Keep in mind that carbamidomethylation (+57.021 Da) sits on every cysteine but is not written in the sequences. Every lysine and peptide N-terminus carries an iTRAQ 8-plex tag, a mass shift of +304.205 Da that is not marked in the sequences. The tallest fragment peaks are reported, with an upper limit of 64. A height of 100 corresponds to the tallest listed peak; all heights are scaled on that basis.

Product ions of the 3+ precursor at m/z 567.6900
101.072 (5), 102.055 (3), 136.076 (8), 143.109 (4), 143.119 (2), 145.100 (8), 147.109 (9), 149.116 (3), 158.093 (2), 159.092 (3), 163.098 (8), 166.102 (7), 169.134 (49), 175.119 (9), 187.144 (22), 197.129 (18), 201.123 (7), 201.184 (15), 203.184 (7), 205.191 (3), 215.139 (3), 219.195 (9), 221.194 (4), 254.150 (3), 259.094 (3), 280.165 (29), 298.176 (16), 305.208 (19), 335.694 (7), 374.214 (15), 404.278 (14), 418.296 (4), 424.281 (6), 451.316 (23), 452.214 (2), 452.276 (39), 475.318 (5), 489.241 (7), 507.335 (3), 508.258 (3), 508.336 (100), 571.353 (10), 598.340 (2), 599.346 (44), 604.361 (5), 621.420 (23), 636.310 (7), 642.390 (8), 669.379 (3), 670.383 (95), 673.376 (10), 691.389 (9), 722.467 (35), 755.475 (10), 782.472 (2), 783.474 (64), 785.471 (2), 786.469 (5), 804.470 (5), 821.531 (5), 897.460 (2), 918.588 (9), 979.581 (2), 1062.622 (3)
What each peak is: {"y1": 451.316, "y2": 508.336, "y3": 621.420, "y4": 722.467, "y5": 821.531, "y6": 918.588, "b1": 452.276, "b2": 599.346, "b3": 670.383, "b4": 783.474, "b6": 979.581, "y7-18^2": 507.335, "b7-18": 1062.622, "a1": 424.281, "a2": 571.353, "a3": 642.390, "a4": 755.475, "internal PV-28": 169.134, "internal TL-28": 187.144, "internal PV": 197.129, "internal VT": 201.123, "internal TL": 215.139, "internal PVT-18": 280.165, "internal PVT": 298.176, "cleaved tag": 305.208}
Peptide call: FFALPVTLGK - 0.99
PTMs: only the fixed ones
Chemical formula: C69[13C]14H133N17[15N]2O18
Calculated monoisotopic mass: 1700.0486 Da
Error: -0.3 ppm
Matched intensity: 74%
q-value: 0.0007
Source protein: Lactate/malate dehydrogenase C-terminal domain-containing protein (PCOR1329_LOCUS17916, A0ABN9R777)
Position in protein: 38-47

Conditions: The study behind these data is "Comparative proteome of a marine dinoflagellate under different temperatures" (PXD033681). The sample comes from Prorocentrum donghaiense. Conditions of this sample: material: cells; medium: K medium in filtered seawater (30 psu); itraq mix: 19, 22, 25 and 28 °C, two biological replicates each. The peptides come from proteins digested with trypsin. Mass spectrometer Q Exactive, fragmentation HCD.